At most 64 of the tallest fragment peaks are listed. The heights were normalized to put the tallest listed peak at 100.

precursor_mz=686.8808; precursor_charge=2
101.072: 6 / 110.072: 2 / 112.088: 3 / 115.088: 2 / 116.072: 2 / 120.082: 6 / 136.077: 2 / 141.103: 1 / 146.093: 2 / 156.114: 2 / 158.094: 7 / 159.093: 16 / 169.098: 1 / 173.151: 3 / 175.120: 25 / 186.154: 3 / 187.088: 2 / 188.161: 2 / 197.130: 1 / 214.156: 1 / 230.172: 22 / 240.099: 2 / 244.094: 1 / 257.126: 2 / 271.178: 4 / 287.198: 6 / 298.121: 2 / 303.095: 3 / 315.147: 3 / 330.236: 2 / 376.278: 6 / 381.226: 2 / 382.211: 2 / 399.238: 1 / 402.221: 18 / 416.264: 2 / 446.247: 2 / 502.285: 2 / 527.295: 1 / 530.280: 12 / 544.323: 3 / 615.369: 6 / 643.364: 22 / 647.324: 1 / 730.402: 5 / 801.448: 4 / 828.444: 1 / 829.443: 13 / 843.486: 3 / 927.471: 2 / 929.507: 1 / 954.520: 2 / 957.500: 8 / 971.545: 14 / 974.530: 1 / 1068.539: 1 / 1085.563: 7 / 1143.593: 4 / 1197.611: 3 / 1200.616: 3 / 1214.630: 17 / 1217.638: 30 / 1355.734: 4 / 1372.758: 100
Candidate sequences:
1. (tmt)-GDQLWQQLR [0.99]
Chemical formula: C58[13C]4H98N17[15N]O17 | Monoisotopic mass: 1371.7462 Da | Explained intensity: 70% | Backbone bonds with an ion: 7 of 8 | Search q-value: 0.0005 | Protein's organism: Cupriavidus necator | Measured neutral mass: 1371.747 Da | Order not shown by the fragments: G1-D2
Assigned peaks: 175.120 = y1; 416.264 = y3; 544.323 = y4; 730.402 = y5; 843.486 = y6; 971.545 = y7; 402.221 = b2; 530.280 = b3; 643.364 = b4; 829.443 = b5; 957.500 = b6; 1085.563 = b7; 158.094 = y1-NH3; 271.178 = y2-NH3; 399.238 = y3-NH3; 527.295 = y4-NH3; 954.520 = y7-NH3; 1068.539 = b7-NH3; 502.285 = a3; 615.369 = a4; 801.448 = a5; 929.507 = a6; 1372.758 = p; 101.072 = immonium Q; 112.088 = immonium R-NH3; 159.093 = immonium W; 230.172 = whole tag

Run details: In terms of species, the sample is from Cupriavidus necator H16. The sample: strain: H16; material: cells. For digestion, trypsin was used. The experiment used Q Exactive as its mass spectrometer. Peaks come from MaxQuant's processed lists, in which most multiply charged fragments are given as 1+.